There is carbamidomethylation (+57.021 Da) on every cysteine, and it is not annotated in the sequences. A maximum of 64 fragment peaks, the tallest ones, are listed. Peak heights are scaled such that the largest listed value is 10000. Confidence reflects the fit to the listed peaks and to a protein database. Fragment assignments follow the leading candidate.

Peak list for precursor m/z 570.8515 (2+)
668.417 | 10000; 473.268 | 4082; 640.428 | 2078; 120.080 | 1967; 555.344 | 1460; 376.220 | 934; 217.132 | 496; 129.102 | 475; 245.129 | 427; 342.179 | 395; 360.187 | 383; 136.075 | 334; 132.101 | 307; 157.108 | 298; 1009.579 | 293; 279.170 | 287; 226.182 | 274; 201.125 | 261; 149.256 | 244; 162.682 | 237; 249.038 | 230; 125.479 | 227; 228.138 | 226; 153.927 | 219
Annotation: 132.101 -> y1, 279.170 -> y2, 376.220 -> y3, 473.268 -> y4, 555.344 -> b4, 668.417 -> b5, 1009.579 -> b8, 640.428 -> a5, 342.179 -> internal PPF, 120.080 -> immonium F
Peptide: RWVILPPFL 99%
PTMs: none | Theoretical neutral mass: 1139.6855 Da | Precursor error: +2.5 ppm | Explained intensity: 83% | Bond coverage: 5 of 8 | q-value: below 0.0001 | Observed mass: 1139.688 Da | Order taken from the database: R1-I4

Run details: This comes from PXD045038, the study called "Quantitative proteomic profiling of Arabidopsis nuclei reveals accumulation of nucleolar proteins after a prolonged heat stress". The sample was taken from Arabidopsis thaliana. Recorded for this sample: strain: Col-0; material: seedling nuclei; time: 15-day-old seedlings; medium: MS medium with 1% sucrose; extract: nuclear protein extract. The sample was digested using trypsin. Spectra were acquired on Q Exactive Plus.